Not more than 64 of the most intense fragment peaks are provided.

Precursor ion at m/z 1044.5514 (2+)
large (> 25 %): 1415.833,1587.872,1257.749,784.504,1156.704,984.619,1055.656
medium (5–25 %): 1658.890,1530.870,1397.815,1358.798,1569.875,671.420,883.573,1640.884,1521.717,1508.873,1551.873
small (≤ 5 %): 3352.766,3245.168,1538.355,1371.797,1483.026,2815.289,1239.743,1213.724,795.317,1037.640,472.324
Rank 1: TNDVAGDGTTTATVLAQAIIR
Estimated confidence: high
Molecular formula: C87H150N26O33; Monoisotopic mass: 2087.0859 Da; Matched intensity: 80%; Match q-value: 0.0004; Species: Clostridioides difficile; Residues whose order the peaks leave open: T1-A5, G6-D7, A16-Q17, A18-R21
Peak assignments: y4 at 472.32, y6 at 671.42, y7 at 784.50, y8 at 883.57, y9 at 984.62, y10-H2O at 1037.64, y10 at 1055.66, y11 at 1156.70, y12-H2O at 1239.74, y12 at 1257.75, y13 at 1358.80, y14-H2O at 1397.82, y14 at 1415.83, y16 at 1587.87, y17-H2O at 1640.88

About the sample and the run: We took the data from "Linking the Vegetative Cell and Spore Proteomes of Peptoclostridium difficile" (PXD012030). Sample from Clostridioides difficile 630. The enzyme used for digestion was trypsin.